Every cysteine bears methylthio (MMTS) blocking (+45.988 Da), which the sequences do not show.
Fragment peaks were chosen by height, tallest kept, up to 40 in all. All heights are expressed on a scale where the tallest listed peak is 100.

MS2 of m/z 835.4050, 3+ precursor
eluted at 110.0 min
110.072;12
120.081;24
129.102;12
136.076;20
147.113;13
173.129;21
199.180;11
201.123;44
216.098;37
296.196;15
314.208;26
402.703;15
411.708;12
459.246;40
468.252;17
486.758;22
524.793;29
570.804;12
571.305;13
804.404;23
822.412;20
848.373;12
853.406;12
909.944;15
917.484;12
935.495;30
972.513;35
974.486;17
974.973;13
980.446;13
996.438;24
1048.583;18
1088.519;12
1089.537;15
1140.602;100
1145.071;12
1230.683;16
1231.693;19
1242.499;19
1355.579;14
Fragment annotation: y10 = 1089.54, y15++ = 853.41, y16++ = 909.94, y19++ = 1088.52, y20++ = 1145.07, b2 = 216.10, immonium H = 110.07, immonium Y = 136.08
Likeliest peptide: SQLDLELEIENMGAHLNAYTSR
Confidence: 60%
Competing matches: none in contention
Precursor neutral mass: 2503.193 Da

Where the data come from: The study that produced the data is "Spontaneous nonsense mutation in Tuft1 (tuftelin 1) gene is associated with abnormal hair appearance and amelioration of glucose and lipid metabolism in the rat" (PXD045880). Sample species: Rattus norvegicus. The sample: strain: BXH6 recombinant inbred; material: liver; genotype: wild type. Protease for the digest: trypsin. MS2 spectra: HCD, acquired on Orbitrap Exploris 480.